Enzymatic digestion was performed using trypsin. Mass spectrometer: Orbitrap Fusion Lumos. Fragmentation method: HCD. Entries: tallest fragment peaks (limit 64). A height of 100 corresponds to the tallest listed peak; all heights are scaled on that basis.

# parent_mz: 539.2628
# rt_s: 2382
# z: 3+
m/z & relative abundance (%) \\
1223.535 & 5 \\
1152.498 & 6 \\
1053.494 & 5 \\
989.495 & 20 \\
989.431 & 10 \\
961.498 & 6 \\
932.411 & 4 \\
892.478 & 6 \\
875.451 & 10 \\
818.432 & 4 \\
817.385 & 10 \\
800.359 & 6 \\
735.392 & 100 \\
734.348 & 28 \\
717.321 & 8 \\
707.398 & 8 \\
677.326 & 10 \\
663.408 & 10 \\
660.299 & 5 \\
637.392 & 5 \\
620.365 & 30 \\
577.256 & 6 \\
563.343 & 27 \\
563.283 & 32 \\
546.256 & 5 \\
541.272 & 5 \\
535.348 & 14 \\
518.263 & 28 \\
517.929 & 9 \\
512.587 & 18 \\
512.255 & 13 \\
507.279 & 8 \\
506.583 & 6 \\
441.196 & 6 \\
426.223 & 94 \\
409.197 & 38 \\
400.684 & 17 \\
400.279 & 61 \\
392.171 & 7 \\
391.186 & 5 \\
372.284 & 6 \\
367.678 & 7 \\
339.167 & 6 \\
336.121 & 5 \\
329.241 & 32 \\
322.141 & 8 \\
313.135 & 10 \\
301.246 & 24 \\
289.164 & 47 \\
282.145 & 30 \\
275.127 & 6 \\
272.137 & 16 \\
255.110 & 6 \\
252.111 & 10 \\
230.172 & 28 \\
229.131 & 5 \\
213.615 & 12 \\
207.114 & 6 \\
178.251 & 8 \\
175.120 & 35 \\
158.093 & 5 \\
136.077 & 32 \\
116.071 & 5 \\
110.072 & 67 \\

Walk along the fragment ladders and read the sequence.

At charge 3+, a precursor m/z of 539.2628 gives a neutral mass of 1614.767 Da.

The y ladder begins at 19.018 (water plus a proton) and is read from the C-terminus:
y1 175.120: +156.102 = R
y2 289.164: +114.044 = N
y3 426.223: +137.059 = H
y4 563.283: +137.060 = H
y5 677.326: +114.043 = N
y6 734.348: +57.022 = G
Interval from the last y ion to the full peptide (MH+): 881.43 = a stretch that the mass alone does not identify

The b ions, taken from the N-terminus, build up from a proton (1.007):
b1 329.241: +328.234 = V with the terminal +229.16
b2 400.279: +71.038 = A
b3 563.343: +163.064 = Y
b4 620.365: +57.022 = G
b5 735.392: +115.027 = D
b(n) 1053.494: +318.102 = a stretch that the mass alone does not identify

Given the precursor mass, the b ion at 735.392 and the y ion at 734.348 break bonds that are 147.04 apart: M(+15.99)

This spectrum was matched to [TMT6plex]-VAYGDM[Oxidation]GNHHNR, which has a computed mass of 1614.752 Da.

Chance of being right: 99%
Explained peaks: y1 at 175.120 | y2 at 289.164 | y3 at 426.223 | y3++ at 213.615 | y4 at 563.283 | y4++ at 282.145 | y5 at 677.326 | y5++ at 339.167 | y6 at 734.348 | y6++ at 367.678 | y7++ at 441.196 | b1 at 329.241 | b2 at 400.279 | b3 at 563.343 | b4 at 620.365 | b5 at 735.392 | b8 at 1053.494 | y1-NH3 at 158.093 | y2-NH3 at 272.137 | y3-NH3 at 409.197 | y4-NH3 at 546.256 | y5-NH3 at 660.299 | y6-NH3 at 717.321 | y7-CH4SO at 817.385 | y8-CH4SO at 932.411 | y9-CH4SO at 989.431 | y10-CH4SO at 1152.498 | y11-CH4SO at 1223.535 | b6-CH4SO at 818.432 | b7-CH4SO at 875.451 | b8-CH4SO at 989.495 | a1 at 301.246 | a2 at 372.284 | a3 at 535.348 | a5 at 707.398 | p-CH4SO+++ at 517.929 | int. NH at 252.111 | int. HH at 275.127 | int. YGD at 336.121 | imm. H at 110.072 | imm. Y at 136.077 | tag ion at 230.172